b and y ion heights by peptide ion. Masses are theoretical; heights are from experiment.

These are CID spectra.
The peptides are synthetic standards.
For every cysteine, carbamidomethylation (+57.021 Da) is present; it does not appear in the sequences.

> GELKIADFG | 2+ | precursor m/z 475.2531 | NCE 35
187.071/21 <b(2)>
223.108/27 <y(2)>
300.155/14 <b(3)>
338.135/26 <y(3)>
364.203/2 <b(7) 2+>
382.221/5 <y(7) 2+>
409.172/8 <y(4)>
428.250/15 <b(4)>
437.737/100 <b(8) 2+>
446.742/8 <y(8) 2+>
522.256/12 <y(5)>
541.334/14 <b(5)>
612.372/58 <b(6)>
650.351/26 <y(6)>
727.398/60 <b(7)>
763.435/48 <y(7)>
874.467/3 <b(8)>

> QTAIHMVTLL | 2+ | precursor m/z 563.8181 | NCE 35
230.114/6 <b(2)>
245.186/26 <y(2)>
276.150/6 <b(5) 2+>
301.151/1 <b(3)>
341.671/4 <b(6) 2+>
346.234/34 <y(3)>
357.204/3 <y(6) 2+>
391.205/4 <b(7) 2+>
414.235/9 <b(4)>
441.729/34 <b(8) 2+>
445.302/9 <y(4)>
449.265/15 <y(8) 2+>
498.271/100 <b(9) 2+>
499.789/9 <y(9) 2+>
551.294/9 <b(5)>
576.343/4 <y(5)>
682.334/6 <b(6)>
713.401/24 <y(6)>
781.403/65 <b(7)>
826.486/9 <y(7)>
882.450/43 <b(8)>
897.523/16 <y(8)>
995.534/12 <b(9)>

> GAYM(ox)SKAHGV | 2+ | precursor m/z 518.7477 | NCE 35
175.108/5 <y(2)>
292.129/17 <b(3)>
312.167/19 <y(3)>
363.168/1 <b(7) 2+>
373.187/16 <y(7) 2+>
383.204/12 <y(4)>
431.697/100 <b(8) 2+>
439.165/17 <b(4)>
454.718/95 <y(8) 2+>
460.208/53 <b(9) 2+>
490.237/11 <y(9) 2+>
511.299/10 <y(5)>
526.197/3 <b(5)>
598.331/45 <y(6)>
654.292/3 <b(6)>
725.329/16 <b(7)>
745.366/26 <y(7)>
862.388/13 <b(8)>
908.429/4 <y(8)>

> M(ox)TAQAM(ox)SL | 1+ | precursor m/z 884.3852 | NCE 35
249.090/4 <b(2)>
320.127/6 <b(3)>
366.169/13 <y(3)>
437.206/21 <y(4)>
448.186/44 <b(4)>
519.223/56 <b(5)>
565.265/55 <y(5)>
636.302/55 <y(6)>
666.259/100 <b(6)>
737.350/6 <y(7)>
753.291/87 <b(7)>

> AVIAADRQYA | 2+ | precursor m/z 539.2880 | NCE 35
171.113/3 <b(2)>
253.118/11 <y(2)>
284.197/9 <b(3)>
355.234/9 <b(4)>
381.177/3 <y(3)>
397.693/3 <y(7) 2+>
413.233/6 <b(8) 2+>
426.271/9 <b(5)>
454.235/26 <y(8) 2+>
494.764/100 <b(9) 2+>
503.769/4 <y(9) 2+>
652.305/14 <y(5)>
697.399/5 <b(7)>
723.342/20 <y(6)>
794.379/21 <y(7)>
825.458/41 <b(8)>
907.463/10 <y(8)>

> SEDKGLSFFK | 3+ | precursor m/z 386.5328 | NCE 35
217.082/15 <b(2)>
221.128/1 <y(3) 2+>
264.644/8 <y(4) 2+>
294.181/4 <y(2)>
315.658/3 <b(6) 2+>
359.174/2 <b(7) 2+>
413.745/5 <y(7) 2+>
441.250/7 <y(3)>
471.258/100 <y(8) 2+>
517.225/2 <b(5)>
528.282/21 <y(4)>
535.779/11 <y(9) 2+>
630.309/4 <b(6)>
698.387/3 <y(6)>

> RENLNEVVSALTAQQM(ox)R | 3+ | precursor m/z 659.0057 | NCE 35
257.143/2 <b(4) 2+>
286.151/2 <b(2)>
314.164/2 <b(5) 2+>
322.154/25 <y(2)>
325.158/4 <y(5) 2+>
375.682/6 <y(6) 2+>
378.685/5 <b(6) 2+>
400.194/2 <b(3)>
428.220/23 <b(7) 2+>
432.224/15 <y(7) 2+>
450.213/48 <y(3)>
477.754/25 <b(8) 2+>
511.258/8 <y(9) 2+>
513.278/6 <b(4)>
521.270/14 <b(9) 2+>
556.788/37 <b(10) 2+>
560.793/15 <y(10) 2+>
578.271/100 <y(4)>
613.330/93 <b(11) 2+>
627.321/6 <b(5)>
649.309/84 <y(5)>
699.373/17 <b(13) 2+>
750.356/81 <y(6)>
756.363/14 <b(6)>
763.402/43 <b(14) 2+>
827.431/61 <b(15) 2+>
845.433/14 <y(15) 2+>
855.432/24 <b(7)>
863.440/30 <y(7)>
900.949/48 <b(16) 2+>
909.954/1 <y(16) 2+>
934.477/5 <y(8)>
954.500/24 <b(8)>
1021.510/13 <y(9)>
1041.532/9 <b(9)>
1112.569/18 <b(10)>
1120.578/3 <y(10)>
1225.654/6 <b(11)>

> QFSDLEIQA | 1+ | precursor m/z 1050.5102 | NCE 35
331.198/2 <y(3)>
460.240/4 <y(4)>
478.193/3 <b(4)>
573.324/4 <y(5)>
591.277/8 <b(5)>
688.351/2 <y(6)>
720.320/36 <b(6)>
775.383/5 <y(7)>
833.404/100 <b(7)>
961.463/79 <b(8)>

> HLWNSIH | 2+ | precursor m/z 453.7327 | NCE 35
156.077/55 <y(1)>
235.622/1 <y(4) 2+>
251.150/73 <b(2)>
269.161/4 <y(2)>
356.193/3 <y(3)>
376.198/4 <b(6) 2+>
385.203/2 <y(6) 2+>
437.230/8 <b(3)>
470.236/8 <y(4)>
551.273/4 <b(4)>
638.305/8 <b(5)>
656.315/100 <y(5)>
751.389/49 <b(6)>
769.399/26 <y(6)>